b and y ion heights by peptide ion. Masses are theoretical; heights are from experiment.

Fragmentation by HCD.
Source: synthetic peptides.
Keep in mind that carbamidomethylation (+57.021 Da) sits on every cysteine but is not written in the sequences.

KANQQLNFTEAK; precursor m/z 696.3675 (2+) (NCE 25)
147.113 36 y1
200.139 22 b2
218.150 100 y2
314.182 7 b3
347.193 24 y3
399.217 2 b7²⁺
442.241 7 b4
448.240 22 y4
472.751 4 b8²⁺
523.275 6 b9²⁺
539.780 3 y9²⁺
570.299 8 b5
587.796 10 b10²⁺
595.309 15 y5
596.801 12 y10²⁺
623.315 7 b11²⁺
632.320 6 y11²⁺
683.383 22 b6
709.352 39 y6
797.426 14 b7
822.436 27 y7
944.495 19 b8
950.494 25 y8
1045.542 14 b9
1078.553 15 y9
1174.585 60 b10
1192.596 31 y10
1245.622 32 b11
1263.633 49 y11

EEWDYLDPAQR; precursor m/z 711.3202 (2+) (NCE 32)
175.119 6 y1
259.092 9 b2
303.178 2 y2
374.215 1 y3
445.172 1 b3
471.267 100 y4
560.199 2 b4
586.294 19 y5
699.378 19 y6
723.262 1 b5
862.442 17 y7
977.469 18 y8
1048.426 1 b8
1163.548 8 y9

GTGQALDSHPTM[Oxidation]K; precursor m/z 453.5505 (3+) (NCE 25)
147.113 2 y1
159.076 25 b2
246.628 2 y4²⁺
294.148 2 y2
315.157 2 y5²⁺
344.156 3 b4
358.673 20 y6²⁺
415.194 2 b5
416.187 22 y7²⁺
472.729 41 y8²⁺
492.249 28 y4
508.247 81 y9²⁺
572.277 10 y10²⁺
600.788 100 y11²⁺
606.769 1 b12²⁺
629.308 4 y5
643.305 1 b7
716.340 7 y6
831.367 12 y7
944.451 6 y8
1015.488 8 y9

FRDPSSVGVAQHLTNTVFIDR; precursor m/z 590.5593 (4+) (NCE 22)
175.119 3 y1
275.653 13 y4²⁺
290.146 2 y2
395.198 8 b7²⁺
403.230 10 y3
423.709 3 b8²⁺
473.243 2 b9²⁺
508.762 2 b10²⁺
550.298 100 y4
570.957 28 b16³⁺
586.316 46 y16³⁺
641.320 3 b12²⁺
649.367 10 y5
690.321 14 b6
707.875 16 y12²⁺
748.386 15 b14²⁺
757.410 9 y13²⁺
785.920 39 y14²⁺
789.389 7 b7
805.408 17 b15²⁺
846.410 8 b8
855.932 48 b16²⁺
905.466 10 b17²⁺

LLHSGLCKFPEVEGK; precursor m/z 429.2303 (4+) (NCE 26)
147.113 22 y1
204.134 40 y2
216.626 10 y4²⁺
227.175 14 b2
311.190 3 b6²⁺
329.674 19 y6²⁺
333.177 36 y3
352.860 7 b9³⁺
364.234 12 b3
365.183 6 y9³⁺
385.211 9 b10³⁺
402.878 9 y10³⁺
403.208 11 y7²⁺
428.225 21 b11³⁺
432.245 52 y4
467.256 13 y8²⁺
496.582 23 y13³⁺
508.288 23 b5
523.269 4 b14³⁺
528.787 27 b9²⁺
534.277 100 y14³⁺
547.271 54 y9²⁺
561.288 13 y5
577.313 14 b10²⁺
603.813 6 y10²⁺
621.372 11 b6
632.324 5 y11²⁺
641.834 46 b11²⁺
658.341 43 y6
675.840 19 y12²⁺
691.368 5 b12²⁺
744.369 3 y13²⁺
781.403 6 b7
805.409 14 y7
909.497 3 b8

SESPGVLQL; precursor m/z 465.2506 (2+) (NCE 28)
132.102 100 y1
217.082 29 b2
260.160 11 y2
304.114 12 b3
373.245 13 y3
557.257 42 b6
626.387 15 y6
670.341 20 b7
713.419 7 y7